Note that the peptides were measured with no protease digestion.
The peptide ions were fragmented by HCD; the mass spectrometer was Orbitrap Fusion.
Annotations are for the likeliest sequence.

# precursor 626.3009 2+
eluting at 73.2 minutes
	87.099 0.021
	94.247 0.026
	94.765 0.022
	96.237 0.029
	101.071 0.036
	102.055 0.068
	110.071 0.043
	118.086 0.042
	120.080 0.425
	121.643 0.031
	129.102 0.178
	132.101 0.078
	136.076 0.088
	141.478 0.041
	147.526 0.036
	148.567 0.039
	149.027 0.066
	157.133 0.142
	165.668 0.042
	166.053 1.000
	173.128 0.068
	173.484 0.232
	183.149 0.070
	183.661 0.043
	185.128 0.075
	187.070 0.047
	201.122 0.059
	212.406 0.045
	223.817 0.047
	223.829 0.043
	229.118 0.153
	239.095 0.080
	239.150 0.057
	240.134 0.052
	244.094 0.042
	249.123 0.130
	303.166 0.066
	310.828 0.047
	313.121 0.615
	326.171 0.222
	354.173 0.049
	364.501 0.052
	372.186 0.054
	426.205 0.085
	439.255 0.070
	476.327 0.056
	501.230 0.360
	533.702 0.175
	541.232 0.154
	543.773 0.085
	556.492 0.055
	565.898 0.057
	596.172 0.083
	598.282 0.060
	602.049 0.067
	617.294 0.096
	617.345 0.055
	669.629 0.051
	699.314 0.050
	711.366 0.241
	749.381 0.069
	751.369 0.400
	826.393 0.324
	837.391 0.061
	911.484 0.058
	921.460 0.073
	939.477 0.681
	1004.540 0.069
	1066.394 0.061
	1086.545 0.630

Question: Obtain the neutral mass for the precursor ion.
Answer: 1250.587 Da, i.e. (m/z − 1.00728) × 2.

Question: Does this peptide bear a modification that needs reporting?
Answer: Yep: oxidation on M10.

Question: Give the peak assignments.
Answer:
y1 166.053
y2 313.121
y3 426.205
y4 541.232
y6 751.369
b3 372.186
b4 501.230
b5 598.282
b6 711.366
b7 826.393
b8 939.477
b9 1086.545
b9^2 543.773
y2-CH4SO 249.123
b2-H2O 239.150
b2-NH3 240.134
b3-H2O 354.173
b8-H2O 921.460
a8 911.484
parent-H2O^2 617.294
ID-CO internal 201.122
ID internal 229.118
QD internal 244.094
PID internal 326.171
PIDL internal 439.255
immonium Q 101.071
immonium E 102.055
immonium F 120.080

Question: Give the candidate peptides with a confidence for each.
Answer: KQDEPIDLFM(+15.99)
How sure: very high, 99%